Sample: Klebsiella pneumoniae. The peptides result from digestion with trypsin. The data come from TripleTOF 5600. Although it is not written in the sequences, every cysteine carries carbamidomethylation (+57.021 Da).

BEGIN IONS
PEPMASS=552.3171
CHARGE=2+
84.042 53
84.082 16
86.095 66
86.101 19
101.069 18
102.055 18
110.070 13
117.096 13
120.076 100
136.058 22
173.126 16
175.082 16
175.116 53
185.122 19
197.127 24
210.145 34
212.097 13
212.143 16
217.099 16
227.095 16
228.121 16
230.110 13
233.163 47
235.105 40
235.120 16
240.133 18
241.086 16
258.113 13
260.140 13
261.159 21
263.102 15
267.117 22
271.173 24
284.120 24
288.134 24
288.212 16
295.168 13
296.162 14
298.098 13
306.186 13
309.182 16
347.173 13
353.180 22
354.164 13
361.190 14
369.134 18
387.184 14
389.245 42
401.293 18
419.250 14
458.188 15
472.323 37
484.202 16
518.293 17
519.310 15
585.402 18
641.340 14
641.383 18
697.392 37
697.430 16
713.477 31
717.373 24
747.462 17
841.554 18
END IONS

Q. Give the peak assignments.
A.
86.095 → imm L/I
175.116 → y1
235.105 → a2
472.323 → y4
713.477 → y6
271.173 → y2-NH3
585.402 → y5
101.069 → imm Q
401.293 → y3
263.102 → b2

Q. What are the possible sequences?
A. DFQQLALIR - confident

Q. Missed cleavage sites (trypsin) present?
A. Count: 0.

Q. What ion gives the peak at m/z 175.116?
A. The signal at m/z 175.116 corresponds to y1, namely the last residue (R), charge 1+.